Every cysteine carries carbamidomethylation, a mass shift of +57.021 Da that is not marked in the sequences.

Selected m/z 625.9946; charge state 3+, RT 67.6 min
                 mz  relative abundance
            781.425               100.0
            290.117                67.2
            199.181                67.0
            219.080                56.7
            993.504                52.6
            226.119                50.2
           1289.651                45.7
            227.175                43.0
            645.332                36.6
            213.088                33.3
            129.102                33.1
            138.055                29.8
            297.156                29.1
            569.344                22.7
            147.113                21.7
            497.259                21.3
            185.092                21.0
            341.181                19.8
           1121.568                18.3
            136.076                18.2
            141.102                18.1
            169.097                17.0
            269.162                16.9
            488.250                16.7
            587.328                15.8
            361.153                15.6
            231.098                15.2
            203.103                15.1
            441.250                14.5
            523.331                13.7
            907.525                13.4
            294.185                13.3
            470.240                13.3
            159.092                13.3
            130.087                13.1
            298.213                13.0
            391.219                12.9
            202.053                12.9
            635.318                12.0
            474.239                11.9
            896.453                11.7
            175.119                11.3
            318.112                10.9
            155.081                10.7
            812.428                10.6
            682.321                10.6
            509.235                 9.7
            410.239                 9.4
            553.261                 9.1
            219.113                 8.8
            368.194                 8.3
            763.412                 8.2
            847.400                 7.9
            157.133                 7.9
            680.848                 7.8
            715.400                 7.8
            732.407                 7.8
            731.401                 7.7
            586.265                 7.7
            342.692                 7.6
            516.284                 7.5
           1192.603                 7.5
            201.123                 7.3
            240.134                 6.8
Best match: LLAM(ox)AAPAGAPDPDKFFK, 0.99
Modifications: oxidation on M4 | Formula: C87H134N20O24S | Calculated mass: 1874.9601 Da | Mass error: +1.0 ppm | Intensity explained: 77% | Bond coverage: 14 of 17 | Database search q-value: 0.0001 | From protein: Uncharacterized protein (PANT1444_LOCUS3472, A0A7S0E3T2) | Protein positions: 55-72 | Taxon: Phaeocystis antarctica | Measured neutral mass: 1874.962 Da
Fragment assignments: 129.102 [y1-H2O]; 130.087 [y1-NH3]; 141.102 [AP-CO internal]; 147.113 [y1]; 169.097 [AP internal]; 185.092 [PD-CO internal]; 199.181 [a2]; 213.088 [PD internal]; 219.080 [AM(ox) internal]; 226.119 [PAG internal]; 227.175 [b2]; 240.134 [AAP internal]; 290.117 [AM(ox)A internal]; 294.185 [y2]; 297.156 [APAG internal]; 298.213 [b3]; 341.181 [PDK internal]; 342.692 [y5 2+]; 361.153 [AM(ox)AA internal]; 391.219 [y6 2+]; 441.250 [y3]; 488.250 [y8-H2O 2+]; 497.259 [y8 2+]; 509.235 [PAGAPD internal]; 516.284 [b5]; 553.261 [PDPDK internal]; 569.344 [y4]; 587.328 [b6]; 635.318 [PDKFF internal]; 645.332 [y12 2+]; 680.848 [y13 2+]; 763.412 [y6-H2O]; 781.425 [y6]; 812.428 [b9]; 896.453 [y7]; 993.504 [y8]; 1121.568 [y10]; 1192.603 [b13]; 1289.651 [y12]

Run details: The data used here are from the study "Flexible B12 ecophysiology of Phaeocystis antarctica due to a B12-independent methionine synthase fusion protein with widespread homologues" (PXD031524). Species of origin: Phaeocystis antarctica. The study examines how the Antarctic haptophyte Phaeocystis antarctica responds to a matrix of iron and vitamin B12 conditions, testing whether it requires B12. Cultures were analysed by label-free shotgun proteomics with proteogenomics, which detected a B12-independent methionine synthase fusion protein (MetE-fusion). For digestion, trypsin was used. MS used: Q Exactive.